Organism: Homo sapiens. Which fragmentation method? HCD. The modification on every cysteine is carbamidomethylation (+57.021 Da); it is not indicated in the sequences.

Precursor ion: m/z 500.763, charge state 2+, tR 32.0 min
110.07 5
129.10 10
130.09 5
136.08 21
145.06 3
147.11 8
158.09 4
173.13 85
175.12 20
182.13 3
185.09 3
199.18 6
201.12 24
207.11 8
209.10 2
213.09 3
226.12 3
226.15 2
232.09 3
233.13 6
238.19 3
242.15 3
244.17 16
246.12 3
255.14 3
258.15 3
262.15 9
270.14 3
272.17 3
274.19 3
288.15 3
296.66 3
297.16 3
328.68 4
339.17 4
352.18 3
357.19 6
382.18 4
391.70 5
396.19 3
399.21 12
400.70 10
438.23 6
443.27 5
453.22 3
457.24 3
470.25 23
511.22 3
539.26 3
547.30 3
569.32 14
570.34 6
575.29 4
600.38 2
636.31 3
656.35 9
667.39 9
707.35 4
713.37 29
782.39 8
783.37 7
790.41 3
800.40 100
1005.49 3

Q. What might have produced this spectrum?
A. SLSGSVAHSR
Estimated confidence: 99%

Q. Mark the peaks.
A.
  800.40 y8
  173.13 a2
  713.37 y7
  201.12 b2
  470.25 y4
  175.12 y1
  569.32 y5
  399.21 y3
  400.70 y8++
  656.35 y6
  262.15 y2
  782.39 y8-H2O
  783.37 y8-NH3
  357.19 y7++
  110.07 immonium H
  391.70 y8-H2O++
  382.18 y3-NH3
  328.68 y6++
  158.09 y1-NH3
  288.15 b3
  453.22 y4-NH3
  145.06 SG internal
  457.24 y9++
  232.09 SGS internal
  258.15 LSG internal
  270.14 b3-H2O
  209.10 AH internal

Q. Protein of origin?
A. SURP and G-patch domain-containing protein 2 (SUGP2, Q8IX01), residues 64 to 73.